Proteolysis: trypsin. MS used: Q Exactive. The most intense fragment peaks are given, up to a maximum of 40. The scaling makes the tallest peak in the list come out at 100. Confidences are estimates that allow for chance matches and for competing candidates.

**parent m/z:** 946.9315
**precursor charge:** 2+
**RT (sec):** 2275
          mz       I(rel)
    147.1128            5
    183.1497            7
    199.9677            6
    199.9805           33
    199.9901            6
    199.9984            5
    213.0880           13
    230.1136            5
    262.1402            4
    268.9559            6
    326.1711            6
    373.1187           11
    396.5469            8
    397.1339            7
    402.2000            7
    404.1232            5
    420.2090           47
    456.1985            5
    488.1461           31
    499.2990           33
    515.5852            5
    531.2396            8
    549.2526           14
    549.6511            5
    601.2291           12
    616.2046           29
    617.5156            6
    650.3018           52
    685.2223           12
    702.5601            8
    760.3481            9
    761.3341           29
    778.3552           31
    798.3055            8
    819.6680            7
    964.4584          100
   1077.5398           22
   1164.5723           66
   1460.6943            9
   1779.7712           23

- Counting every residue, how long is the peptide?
  It contains 17 residues.

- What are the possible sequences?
  LPDC(cam)DQSISVQTEGTDK (near certain, 99%)

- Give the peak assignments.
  [(147.1128, "y_1"), (183.1497, "a_2"), (213.0880, "internal PD"), (230.1136, "internal QT"), (262.1402, "y_2"), (326.1711, "b_3"), (373.1187, "internal PDC(cam)"), (402.2000, "y_4-H2O"), (404.1232, "internal C(cam)DQ"), (420.2090, "y_4"), (488.1461, "internal PDC(cam)D"), (531.2396, "y_5-H2O"), (549.2526, "y_5"), (601.2291, "b_5"), (616.2046, "internal PDC(cam)DQ"), (650.3018, "y_6"), (760.3481, "y_7-H2O"), (761.3341, "y_7-NH3"), (778.3552, "y_7"), (798.3055, "b_7-H2O"), (964.4584, "y_9"), (1077.5398, "y_10"), (1164.5723, "y_11"), (1779.7712, "y_16")]

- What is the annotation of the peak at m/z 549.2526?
  The peak at m/z 549.2526 is assigned to y_5, which represents the last 5 residues (EGTDK), charge 1+.

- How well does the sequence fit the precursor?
  Since the calculated m/z is 946.9307, the error works out to +0.8 ppm.

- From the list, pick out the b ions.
  b3 and b5.

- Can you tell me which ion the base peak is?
  m/z 964.4584, ion y_9, the last 9 residues (SVQTEGTDK), charge 1+.